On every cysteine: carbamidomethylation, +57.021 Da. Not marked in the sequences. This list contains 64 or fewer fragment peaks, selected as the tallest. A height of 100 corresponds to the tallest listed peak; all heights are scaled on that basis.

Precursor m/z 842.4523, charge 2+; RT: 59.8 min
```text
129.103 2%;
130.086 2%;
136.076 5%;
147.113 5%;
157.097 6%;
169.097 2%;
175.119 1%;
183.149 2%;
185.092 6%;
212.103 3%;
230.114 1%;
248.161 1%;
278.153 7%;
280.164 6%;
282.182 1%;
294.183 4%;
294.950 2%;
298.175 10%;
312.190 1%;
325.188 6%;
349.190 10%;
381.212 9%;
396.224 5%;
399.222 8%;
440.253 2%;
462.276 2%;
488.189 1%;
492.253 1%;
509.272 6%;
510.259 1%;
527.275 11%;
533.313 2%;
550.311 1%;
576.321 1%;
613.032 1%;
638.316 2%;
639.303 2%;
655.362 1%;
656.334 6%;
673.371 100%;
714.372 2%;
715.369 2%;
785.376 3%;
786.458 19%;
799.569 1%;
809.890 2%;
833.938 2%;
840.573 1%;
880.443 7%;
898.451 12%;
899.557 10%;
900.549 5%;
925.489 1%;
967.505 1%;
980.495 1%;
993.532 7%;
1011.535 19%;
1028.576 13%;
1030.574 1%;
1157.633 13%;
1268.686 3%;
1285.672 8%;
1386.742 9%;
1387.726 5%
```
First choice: SPLTQEQ[+0.9840]LIPNLAMK
Assignment confidence: confident
PTMs: deamidation on Q7
Elemental formula: C74H126N18O24S
Calculated monoisotopic mass: 1682.8913 Da
Explained intensity: 85%
Bond coverage: 13 of 14
From protein: E3 ubiquitin-protein ligase CHIP (STUB1, Q9UNE7)
Neutral mass: 1682.890 Da
Order not shown by the fragments: S1-P2
What each peak is: y1-H2O = 129.10, y1-NH3 = 130.09, y1 = 147.11, a2 = 157.10, b2 = 185.09, int PN = 212.10, int TQ = 230.11, y2 = 278.15, b3-H2O = 280.16, int PLT-H2O = 294.18, b3 = 298.18, int PLT = 312.19, int IPN = 325.19, y3 = 349.19, b4-H2O = 381.21, int PNLA = 396.22, b4 = 399.22, int PLTQ = 440.25, y4 = 462.28, b5-H2O = 509.27, b5-NH3 = 510.26, b5 = 527.28, y5 = 576.32, b6-H2O = 638.32, b6-NH3 = 639.30, b6 = 656.33, y6 = 673.37, b7 = 785.38, y7 = 786.46, prec-NH3²⁺ = 833.94, b8-H2O = 880.44, b8 = 898.45, b9-H2O = 993.53, b9 = 1011.54, y9 = 1028.58, y10 = 1157.63, y11 = 1285.67, y12 = 1386.74

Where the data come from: The sample derives from Homo sapiens. The digest was prepared with trypsin. Which fragmentation method? HCD.